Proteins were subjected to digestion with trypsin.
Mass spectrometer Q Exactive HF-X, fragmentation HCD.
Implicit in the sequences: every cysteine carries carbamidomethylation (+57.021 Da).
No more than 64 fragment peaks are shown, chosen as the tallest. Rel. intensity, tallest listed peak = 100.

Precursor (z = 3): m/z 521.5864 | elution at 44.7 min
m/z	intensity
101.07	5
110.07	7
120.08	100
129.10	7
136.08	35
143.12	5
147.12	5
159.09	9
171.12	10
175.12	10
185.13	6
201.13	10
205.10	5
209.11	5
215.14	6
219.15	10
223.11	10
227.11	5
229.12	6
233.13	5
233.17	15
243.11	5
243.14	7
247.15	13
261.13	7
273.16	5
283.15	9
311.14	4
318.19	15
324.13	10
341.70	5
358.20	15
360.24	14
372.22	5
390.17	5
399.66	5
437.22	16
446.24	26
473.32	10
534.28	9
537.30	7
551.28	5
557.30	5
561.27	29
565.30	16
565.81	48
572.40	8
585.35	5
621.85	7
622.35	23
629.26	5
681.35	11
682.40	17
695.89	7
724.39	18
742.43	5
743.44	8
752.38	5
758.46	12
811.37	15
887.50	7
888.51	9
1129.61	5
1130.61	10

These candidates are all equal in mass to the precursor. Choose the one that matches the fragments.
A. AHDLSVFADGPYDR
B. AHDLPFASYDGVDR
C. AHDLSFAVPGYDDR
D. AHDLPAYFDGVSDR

Option B: AHDLPFASYDGVDR.

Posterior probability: 0.99
Fragment ions:
- 110.07: H immonium
- 120.08: F immonium
- 136.08: Y immonium
- 175.12: y1
- 209.11: b2
- 324.13: b3
- 437.22: b4
- 446.24: y4
- 534.28: b5
- 561.27: y5
- 681.35: b6
- 724.39: a7
- 752.38: b7
- 811.37: y7